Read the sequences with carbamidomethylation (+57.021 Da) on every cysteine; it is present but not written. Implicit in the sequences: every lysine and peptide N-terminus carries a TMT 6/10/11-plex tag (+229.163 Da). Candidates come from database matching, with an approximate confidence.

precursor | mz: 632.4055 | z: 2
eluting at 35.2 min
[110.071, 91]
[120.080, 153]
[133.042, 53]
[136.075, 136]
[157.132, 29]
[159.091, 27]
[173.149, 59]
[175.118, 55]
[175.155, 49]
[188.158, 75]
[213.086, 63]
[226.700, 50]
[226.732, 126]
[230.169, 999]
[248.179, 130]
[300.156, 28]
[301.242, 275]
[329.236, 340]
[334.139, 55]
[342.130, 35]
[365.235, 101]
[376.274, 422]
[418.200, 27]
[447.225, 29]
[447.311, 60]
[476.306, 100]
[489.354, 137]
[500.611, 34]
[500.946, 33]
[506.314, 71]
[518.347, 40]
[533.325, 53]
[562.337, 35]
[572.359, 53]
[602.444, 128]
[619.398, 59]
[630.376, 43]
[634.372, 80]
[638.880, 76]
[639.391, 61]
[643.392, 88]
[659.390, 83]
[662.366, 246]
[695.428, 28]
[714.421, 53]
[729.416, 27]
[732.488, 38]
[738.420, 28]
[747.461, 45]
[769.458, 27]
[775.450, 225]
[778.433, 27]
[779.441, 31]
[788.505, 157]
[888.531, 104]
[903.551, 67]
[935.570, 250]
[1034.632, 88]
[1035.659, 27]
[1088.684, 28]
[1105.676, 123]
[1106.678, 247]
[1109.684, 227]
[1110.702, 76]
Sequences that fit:
* VFGELIK | likely, 80%
* VFGEILK | long shot, 20%
I/L variants: identical fragment masses.
Precursor neutral mass: 1262.796 Da
Peak annotations for the first candidate: 120.080 = imm F, 230.169 = whole tag, 300.156 = int GEL, 301.242 = a1, 329.236 = b1, 334.139 = int FGE, 376.274 = y1, 447.225 = int FGEL, 476.306 = b2, 489.354 = y2, 533.325 = b3, 602.444 = y3, 634.372 = a4, 662.366 = b4, 747.461 = a5, 775.450 = b5, 788.505 = y5, 888.531 = b6, 935.570 = y6

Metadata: The sample under study is from Arabidopsis thaliana. Sample details: material: whole seedlings. Proteins were proteolysed with trypsin. Note that the data were acquired on Q Exactive with HCD fragmentation.